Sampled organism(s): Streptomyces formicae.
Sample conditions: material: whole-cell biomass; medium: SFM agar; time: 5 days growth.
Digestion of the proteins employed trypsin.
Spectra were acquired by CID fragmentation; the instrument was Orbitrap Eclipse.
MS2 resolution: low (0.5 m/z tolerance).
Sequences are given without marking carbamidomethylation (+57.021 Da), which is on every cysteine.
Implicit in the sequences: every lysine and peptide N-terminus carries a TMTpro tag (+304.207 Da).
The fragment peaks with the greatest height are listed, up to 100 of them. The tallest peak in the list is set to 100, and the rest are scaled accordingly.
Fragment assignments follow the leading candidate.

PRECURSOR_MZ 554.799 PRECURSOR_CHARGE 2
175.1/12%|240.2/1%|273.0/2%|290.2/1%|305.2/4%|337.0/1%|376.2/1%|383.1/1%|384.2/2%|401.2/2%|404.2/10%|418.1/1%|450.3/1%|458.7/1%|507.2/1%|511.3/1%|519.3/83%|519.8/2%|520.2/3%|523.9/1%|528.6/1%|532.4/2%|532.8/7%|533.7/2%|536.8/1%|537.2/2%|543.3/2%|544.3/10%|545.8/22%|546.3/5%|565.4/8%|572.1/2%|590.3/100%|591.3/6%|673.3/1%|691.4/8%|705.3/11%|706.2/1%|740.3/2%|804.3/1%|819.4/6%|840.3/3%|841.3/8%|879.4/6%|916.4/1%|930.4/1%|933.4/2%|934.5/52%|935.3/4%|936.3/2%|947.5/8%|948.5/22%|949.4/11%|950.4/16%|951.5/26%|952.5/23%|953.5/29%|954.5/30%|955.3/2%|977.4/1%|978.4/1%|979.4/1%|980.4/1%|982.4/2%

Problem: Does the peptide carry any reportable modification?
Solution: No.

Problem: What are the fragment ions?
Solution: 175.1 is y1 | 404.2 is b1 | 519.3 is y4 or b2 | 545.8 is precursor-H2O++ | 590.3 is y5 or b3 | 691.4 is b4 | 705.3 is y6 | 706.2 is y6 isotope | 819.4 is b5 | 934.5 is b6 | 935.3 is b6 isotope

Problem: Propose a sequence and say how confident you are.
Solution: VDATQDR (very strong, 99%)

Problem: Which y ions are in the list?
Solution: y1 and y6.

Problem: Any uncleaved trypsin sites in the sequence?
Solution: It has none.

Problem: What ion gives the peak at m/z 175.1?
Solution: Peak m/z 175.1 -> y1: the last residue (R), charge 1+.

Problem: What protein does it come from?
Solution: Catalase-peroxidase (katG, A0A291Q0V3), residues 570 to 576.